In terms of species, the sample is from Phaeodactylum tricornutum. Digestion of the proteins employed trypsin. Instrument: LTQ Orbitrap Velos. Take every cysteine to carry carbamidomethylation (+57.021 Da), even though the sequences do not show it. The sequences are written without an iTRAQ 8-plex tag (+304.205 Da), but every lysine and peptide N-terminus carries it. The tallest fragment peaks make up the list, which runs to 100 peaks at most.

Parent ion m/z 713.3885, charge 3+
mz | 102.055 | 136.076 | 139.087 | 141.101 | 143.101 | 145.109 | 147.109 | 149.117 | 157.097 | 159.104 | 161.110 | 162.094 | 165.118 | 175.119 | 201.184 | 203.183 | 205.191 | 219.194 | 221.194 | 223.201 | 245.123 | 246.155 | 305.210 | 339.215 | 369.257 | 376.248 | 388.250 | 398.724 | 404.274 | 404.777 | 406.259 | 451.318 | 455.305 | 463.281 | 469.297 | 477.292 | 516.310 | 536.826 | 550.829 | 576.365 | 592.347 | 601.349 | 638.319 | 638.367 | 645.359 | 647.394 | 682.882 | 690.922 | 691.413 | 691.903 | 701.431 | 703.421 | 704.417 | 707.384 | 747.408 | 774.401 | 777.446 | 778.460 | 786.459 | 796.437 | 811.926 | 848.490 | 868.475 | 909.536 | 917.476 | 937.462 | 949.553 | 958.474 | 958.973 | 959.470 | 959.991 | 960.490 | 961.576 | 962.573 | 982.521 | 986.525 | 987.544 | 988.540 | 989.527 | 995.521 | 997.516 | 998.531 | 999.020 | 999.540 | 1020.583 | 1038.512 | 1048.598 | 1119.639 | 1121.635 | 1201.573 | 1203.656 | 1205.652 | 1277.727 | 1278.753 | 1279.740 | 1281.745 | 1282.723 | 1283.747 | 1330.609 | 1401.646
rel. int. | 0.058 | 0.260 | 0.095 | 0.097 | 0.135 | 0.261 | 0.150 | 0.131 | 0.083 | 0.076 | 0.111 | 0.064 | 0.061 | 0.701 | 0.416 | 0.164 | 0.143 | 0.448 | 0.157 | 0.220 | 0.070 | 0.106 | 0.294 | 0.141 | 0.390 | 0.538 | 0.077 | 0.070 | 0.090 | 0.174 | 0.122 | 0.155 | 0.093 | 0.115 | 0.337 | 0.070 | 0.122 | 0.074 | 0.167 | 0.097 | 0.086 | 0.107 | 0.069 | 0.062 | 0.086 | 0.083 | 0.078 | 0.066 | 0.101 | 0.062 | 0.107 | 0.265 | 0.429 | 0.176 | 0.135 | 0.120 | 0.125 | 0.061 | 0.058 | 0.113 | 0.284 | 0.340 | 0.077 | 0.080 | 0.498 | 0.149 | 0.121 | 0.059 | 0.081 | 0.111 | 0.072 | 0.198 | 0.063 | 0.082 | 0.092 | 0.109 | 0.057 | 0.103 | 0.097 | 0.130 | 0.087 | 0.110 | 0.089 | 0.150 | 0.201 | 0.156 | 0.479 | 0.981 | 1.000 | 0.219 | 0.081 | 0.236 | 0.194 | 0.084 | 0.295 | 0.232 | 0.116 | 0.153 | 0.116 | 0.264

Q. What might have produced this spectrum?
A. KAEYTYEELLDR
Conf.: very high

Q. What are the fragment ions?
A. 175.119 is y1; 516.310 is y4; 645.359 is y5; 774.401 is y6; 937.462 is y7; 1038.512 is y8; 1201.573 is y9; 1330.609 is y10; 1401.646 is y11; 369.257 is b1 2+; 404.777 is b2 2+; 469.297 is b3 2+; 550.829 is b4 2+; 601.349 is b5 2+; 682.882 is b6 2+; 747.408 is b7 2+; 811.926 is b8 2+; 868.475 is b9 2+; 982.521 is b11 2+; 592.347 is b5-H2O 2+; 707.384 is precursor-H2O 3+; 102.055 is imm. E; 136.076 is imm. Y; 305.210 is tag ion

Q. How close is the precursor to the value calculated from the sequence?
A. We calculate m/z 713.3912, so the error is -3.7 ppm.

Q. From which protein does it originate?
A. Translation initiation factor IF2/IF5 domain-containing protein (PTTT1_LOCUS12413, A0A8J9S1U7), residues 8 to 19.